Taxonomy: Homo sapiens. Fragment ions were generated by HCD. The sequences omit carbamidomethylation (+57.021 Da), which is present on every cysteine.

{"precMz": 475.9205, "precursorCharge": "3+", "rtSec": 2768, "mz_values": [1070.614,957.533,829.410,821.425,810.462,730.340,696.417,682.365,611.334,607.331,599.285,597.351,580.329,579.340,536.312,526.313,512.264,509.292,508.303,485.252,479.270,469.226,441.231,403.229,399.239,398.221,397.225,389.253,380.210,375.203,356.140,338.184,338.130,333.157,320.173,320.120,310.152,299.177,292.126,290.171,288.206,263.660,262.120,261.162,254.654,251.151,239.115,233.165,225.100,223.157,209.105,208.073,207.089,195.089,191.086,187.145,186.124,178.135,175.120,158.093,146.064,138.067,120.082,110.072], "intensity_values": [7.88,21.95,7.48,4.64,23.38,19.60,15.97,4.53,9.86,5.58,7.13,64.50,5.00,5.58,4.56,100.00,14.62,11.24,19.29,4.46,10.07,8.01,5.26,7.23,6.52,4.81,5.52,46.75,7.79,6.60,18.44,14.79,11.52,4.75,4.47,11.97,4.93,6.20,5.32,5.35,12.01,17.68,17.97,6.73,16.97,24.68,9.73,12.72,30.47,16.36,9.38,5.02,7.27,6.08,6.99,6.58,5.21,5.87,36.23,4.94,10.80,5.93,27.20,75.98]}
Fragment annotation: y1 +R = 175.120, y2 +L = 288.206, y3 +T = 389.253, y4 +H = 526.313, y4²⁺ = 263.660, y5 +A = 597.351, y5²⁺ = 299.177, y6 +V = 696.417, y7 +N = 810.462, y8 +F = 957.533, y8²⁺ = 479.270, y9 +L = 1070.614, y10³⁺ +H = 403.229, b3 +MSH = 356.140, b4 +L = 469.226, b6 +FN = 730.340, b7 +V = 829.410, y1-NH3 = 158.093, y3-H2O²⁺ = 186.124, y4-H2O = 508.303, y4-H2O²⁺ = 254.654, y5-H2O = 579.340, y5-NH3 = 580.329, y5-H2O²⁺ = 290.171, y7-NH3²⁺ = 397.225, b3-H2O = 338.130, a2 = 191.086, a4 = 441.231, SH-H2O internal = 207.089, AH internal = 209.105, HL-CO internal = 223.157, SH internal = 225.100, LF-CO internal = 233.165, HT internal = 239.115, HL internal = 251.151, LF internal = 261.162, FN internal = 262.120, AHT internal = 310.152, SHL-H2O internal = 320.173, SHL internal = 338.184, LFN internal = 375.203, HLF internal = 398.221, SHLF internal = 485.252, HLFN internal = 512.264, immonium H = 110.072, immonium F = 120.082
First choice: MSHLFNVAHTLR
How sure: 99%
PTMs: none | Formula: C63H100N20O16S | Calculated monoisotopic mass: 1424.7347 Da | Intensity explained: 87% | Cleavages seen: 10 of 11 | Taxon: Homo sapiens | Measured neutral mass: 1424.740 Da